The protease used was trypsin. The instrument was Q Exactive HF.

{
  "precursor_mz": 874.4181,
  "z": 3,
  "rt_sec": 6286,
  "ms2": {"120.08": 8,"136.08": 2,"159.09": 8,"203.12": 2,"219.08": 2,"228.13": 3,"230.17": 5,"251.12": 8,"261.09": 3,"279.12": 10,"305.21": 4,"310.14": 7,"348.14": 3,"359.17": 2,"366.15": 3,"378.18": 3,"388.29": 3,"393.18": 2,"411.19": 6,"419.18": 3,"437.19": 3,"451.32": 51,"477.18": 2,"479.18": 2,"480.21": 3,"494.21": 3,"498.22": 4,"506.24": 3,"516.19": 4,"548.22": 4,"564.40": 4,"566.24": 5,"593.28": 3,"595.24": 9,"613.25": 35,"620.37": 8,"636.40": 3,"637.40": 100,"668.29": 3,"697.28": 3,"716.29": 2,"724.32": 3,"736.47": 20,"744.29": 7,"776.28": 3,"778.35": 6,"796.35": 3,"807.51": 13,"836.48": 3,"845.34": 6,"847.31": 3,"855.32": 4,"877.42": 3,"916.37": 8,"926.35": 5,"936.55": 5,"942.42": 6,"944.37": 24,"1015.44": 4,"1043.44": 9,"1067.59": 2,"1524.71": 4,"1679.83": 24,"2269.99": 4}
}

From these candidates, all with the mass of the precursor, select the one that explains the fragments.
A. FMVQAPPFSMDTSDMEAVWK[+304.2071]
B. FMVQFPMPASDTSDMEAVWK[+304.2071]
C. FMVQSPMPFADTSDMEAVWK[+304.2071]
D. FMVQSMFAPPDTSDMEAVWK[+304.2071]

D, which is FMVQSMFAPPDTSDMEAVWK[+304.2071].

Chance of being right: 0.99
Labelled peaks: F immonium (120.08); W immonium (159.09); int SM (219.08); int VQ (228.13); a2+ (251.12); int ME (261.09); b2+ (279.12); cleaved tag (305.21); int PPD (310.14); int SMF-H2O (348.14); int MVQ (359.17); int SMF (366.15); b3+ (378.18); int PPDT (411.19); int SMFA (437.19); y1+ (451.32); int QSMF (494.21); int PPDTS (498.22); b4+ (506.24); int PDTSD (516.19); b5+ (593.28); int PPDTSD (613.25); y2-NH3+ (620.37); y2+ (637.40); b6+ (724.32); y3+ (736.47); y4+ (807.51); y5+ (936.55); b8+ (942.42); y6+ (1067.59); y12+ (1679.83)